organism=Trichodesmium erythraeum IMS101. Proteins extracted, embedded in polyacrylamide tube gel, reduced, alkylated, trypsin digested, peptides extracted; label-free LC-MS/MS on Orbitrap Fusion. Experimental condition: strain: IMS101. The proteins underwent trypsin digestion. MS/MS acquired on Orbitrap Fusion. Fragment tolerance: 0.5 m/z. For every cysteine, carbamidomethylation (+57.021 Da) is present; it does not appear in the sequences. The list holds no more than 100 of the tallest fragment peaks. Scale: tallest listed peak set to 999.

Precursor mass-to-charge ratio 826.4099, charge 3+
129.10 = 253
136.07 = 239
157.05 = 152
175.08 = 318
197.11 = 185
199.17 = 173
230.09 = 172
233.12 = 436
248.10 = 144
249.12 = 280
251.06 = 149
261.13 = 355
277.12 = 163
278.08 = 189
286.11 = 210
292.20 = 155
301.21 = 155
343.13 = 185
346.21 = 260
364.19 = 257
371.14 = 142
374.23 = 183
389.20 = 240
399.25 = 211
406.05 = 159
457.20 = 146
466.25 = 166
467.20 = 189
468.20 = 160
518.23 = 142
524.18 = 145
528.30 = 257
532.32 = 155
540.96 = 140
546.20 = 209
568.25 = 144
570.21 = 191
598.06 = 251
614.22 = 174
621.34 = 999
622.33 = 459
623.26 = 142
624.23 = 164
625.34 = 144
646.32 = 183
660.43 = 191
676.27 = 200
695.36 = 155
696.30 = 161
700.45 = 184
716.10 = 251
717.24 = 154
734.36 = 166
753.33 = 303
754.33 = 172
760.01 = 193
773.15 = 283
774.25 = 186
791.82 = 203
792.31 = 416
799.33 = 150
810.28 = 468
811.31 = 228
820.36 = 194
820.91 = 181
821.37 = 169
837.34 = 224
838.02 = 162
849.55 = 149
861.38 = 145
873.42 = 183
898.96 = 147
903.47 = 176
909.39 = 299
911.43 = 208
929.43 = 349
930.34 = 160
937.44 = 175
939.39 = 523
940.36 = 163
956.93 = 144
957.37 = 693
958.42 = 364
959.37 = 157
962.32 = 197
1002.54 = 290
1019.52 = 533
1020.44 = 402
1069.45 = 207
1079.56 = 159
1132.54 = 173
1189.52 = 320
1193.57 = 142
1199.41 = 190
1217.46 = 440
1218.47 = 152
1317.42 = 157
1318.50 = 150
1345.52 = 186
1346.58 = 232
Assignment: EFFDRDFPYQIGGGNLPYITK [high]
Mods: none; Chemical formula: C117H165N27O33; Mass error: +0.6 ppm; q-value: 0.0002; Source protein: Aminotransferase, class V (Tery_0201, Q119Y4); Protein's organism: Trichodesmium erythraeum; Observed mass: 2476.208 Da; Order not fixed by the main ion series: E1-F2, F3-R5, P8-Y9, G12-N15, Y18-I19, T20-K21
Matched peaks:
  129.10 y1-18
  136.07 imm Y
  230.09 y2-18
  248.10 y2
  249.12 a2
  277.12 b2
  524.18 y4
  621.34 y5
  622.33 y5 iso1
  695.36 b5
  734.36 y6
  792.31 b6-18
  810.28 b6
  811.31 b6 iso1
  929.43 b16^2 or a7
  939.39 b7-18
  957.37 b7
  958.42 b7 iso1
  1002.54 y10-17
  1019.52 y10
  1020.44 y10 iso1
  1132.54 y11
  1189.52 a9
  1217.46 b9
  1218.47 b9 iso1
  1345.52 b10